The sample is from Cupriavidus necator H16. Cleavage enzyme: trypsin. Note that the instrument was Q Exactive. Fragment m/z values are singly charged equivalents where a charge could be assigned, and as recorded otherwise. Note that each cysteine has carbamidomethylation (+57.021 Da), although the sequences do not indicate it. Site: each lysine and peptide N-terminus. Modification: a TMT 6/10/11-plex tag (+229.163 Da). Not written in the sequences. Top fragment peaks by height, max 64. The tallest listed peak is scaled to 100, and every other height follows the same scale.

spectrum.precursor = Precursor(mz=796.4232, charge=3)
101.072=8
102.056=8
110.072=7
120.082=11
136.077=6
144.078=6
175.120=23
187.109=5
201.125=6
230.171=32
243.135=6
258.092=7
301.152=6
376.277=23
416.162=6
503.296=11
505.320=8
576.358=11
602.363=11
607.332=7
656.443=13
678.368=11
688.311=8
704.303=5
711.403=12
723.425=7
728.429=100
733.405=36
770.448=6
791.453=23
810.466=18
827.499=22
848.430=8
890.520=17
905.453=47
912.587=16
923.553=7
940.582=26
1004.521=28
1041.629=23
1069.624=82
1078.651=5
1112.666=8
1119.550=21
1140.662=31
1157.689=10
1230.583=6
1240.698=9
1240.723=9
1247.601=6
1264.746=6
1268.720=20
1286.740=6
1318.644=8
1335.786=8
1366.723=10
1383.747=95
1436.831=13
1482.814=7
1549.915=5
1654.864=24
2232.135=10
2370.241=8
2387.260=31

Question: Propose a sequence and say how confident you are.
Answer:
#1 LRNDVLEAQDVGDMVTNLR | 99%

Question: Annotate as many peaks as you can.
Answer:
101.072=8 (immonium Q)
102.056=8 (immonium E)
110.072=7 (none)
120.082=11 (none)
136.077=6 (none)
144.078=6 (none)
175.120=23 (y1)
187.109=5 (none)
201.125=6 (int. VT)
230.171=32 (tag ion)
243.135=6 (int. LE)
258.092=7 (none)
301.152=6 (none)
376.277=23 (none)
416.162=6 (none)
503.296=11 (y4)
505.320=8 (none)
576.358=11 (none)
602.363=11 (y5)
607.332=7 (none)
656.443=13 (none)
678.368=11 (none)
688.311=8 (none)
704.303=5 (none)
711.403=12 (b4-NH3)
723.425=7 (none)
728.429=100 (b4)
733.405=36 (y6)
770.448=6 (none)
791.453=23 (none)
810.466=18 (b5-NH3)
827.499=22 (b5)
848.430=8 (y7)
890.520=17 (none)
905.453=47 (y8)
912.587=16 (a6)
923.553=7 (b6-NH3)
940.582=26 (b6)
1004.521=28 (y9)
1041.629=23 (a7)
1069.624=82 (b7)
1078.651=5 (none)
1112.666=8 (a8)
1119.550=21 (y10)
1140.662=31 (b8)
1157.689=10 (none)
1230.583=6 (y11-NH3)
1240.698=9 (none)
1240.723=9 (a9)
1247.601=6 (y11)
1264.746=6 (none)
1268.720=20 (b9)
1286.740=6 (none)
1318.644=8 (y12)
1335.786=8 (none)
1366.723=10 (b10-NH3)
1383.747=95 (b10)
1436.831=13 (none)
1482.814=7 (b11)
1549.915=5 (none)
1654.864=24 (b13)
2232.135=10 (none)
2370.241=8 (none)
2387.260=31 (precursor)

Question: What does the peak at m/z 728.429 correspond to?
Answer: Assignment for m/z 728.429: b4, i.e. the first 4 residues (LRND), charge 1+.